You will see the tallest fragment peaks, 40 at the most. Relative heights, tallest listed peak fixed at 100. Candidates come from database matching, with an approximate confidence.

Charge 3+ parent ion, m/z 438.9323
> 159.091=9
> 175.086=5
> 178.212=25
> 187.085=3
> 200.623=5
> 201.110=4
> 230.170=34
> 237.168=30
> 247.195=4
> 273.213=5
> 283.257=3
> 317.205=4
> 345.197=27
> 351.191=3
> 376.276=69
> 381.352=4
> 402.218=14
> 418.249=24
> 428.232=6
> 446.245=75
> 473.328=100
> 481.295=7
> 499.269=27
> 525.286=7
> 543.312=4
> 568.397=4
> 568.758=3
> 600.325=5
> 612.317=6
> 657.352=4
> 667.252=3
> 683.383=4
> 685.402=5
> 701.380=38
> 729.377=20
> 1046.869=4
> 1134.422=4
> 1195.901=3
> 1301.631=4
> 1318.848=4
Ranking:
- (tmt)-DTPWLPK(tmt)	secure, 98%
Theoretical neutral mass: 1313.7749 Da | Backbone bonds with an ion: 5 of 6 | Protein: Protein-arginine deiminase type-2 (Padi2, Q08642) | Observed mass: 1313.775 Da
Explained peaks: 159.091 immonium W, 230.170 cleaved tag, 237.168 y2^2, 317.205 a1, 345.197 b1, 376.276 y1, 418.249 a2, 428.232 b2-H2O, 446.245 b2, 473.328 y2, 525.286 b3-H2O, 701.380 a4, 729.377 b4

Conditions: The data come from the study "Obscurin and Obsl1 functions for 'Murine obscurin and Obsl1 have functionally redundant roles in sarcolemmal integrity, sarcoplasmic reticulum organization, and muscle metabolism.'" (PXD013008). This sample is of Mus musculus origin. Conditions of this sample: run type: fraction series; material: tibialis anterior muscle. The digestion used trypsin. Peptides were fragmented with HCD and the spectra were recorded on LTQ Orbitrap Elite.